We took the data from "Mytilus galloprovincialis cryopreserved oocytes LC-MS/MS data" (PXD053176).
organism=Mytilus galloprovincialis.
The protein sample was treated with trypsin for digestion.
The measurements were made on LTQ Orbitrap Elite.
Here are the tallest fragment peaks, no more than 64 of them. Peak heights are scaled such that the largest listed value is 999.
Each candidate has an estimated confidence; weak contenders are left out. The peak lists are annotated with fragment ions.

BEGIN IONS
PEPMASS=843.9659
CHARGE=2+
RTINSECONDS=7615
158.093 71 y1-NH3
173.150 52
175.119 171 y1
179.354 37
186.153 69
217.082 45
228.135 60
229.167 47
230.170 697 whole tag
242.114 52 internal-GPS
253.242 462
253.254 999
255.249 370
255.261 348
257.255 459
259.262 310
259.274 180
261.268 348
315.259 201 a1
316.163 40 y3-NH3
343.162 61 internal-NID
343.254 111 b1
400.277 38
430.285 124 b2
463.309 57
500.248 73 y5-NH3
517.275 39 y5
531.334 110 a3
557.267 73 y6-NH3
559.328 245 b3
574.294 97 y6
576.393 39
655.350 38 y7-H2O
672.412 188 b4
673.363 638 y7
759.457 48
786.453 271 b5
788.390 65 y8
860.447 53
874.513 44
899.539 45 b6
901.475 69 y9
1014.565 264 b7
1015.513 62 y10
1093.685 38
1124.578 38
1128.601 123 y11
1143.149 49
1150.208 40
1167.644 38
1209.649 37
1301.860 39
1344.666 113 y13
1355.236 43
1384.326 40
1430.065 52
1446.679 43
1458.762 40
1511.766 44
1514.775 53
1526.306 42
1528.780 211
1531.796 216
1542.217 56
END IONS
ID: (+229.16)-LSELNIDVGPSASR [99%]
Mods: a TMT 6/10/11-plex tag on the N-terminus
Molecular formula: C69[13C]4H124N19[15N]O25
Share of listed intensity explained: 44%
Cleavages seen: 10 of 13
Species: Mytilus galloprovincialis
Order taken from the database: P10-S13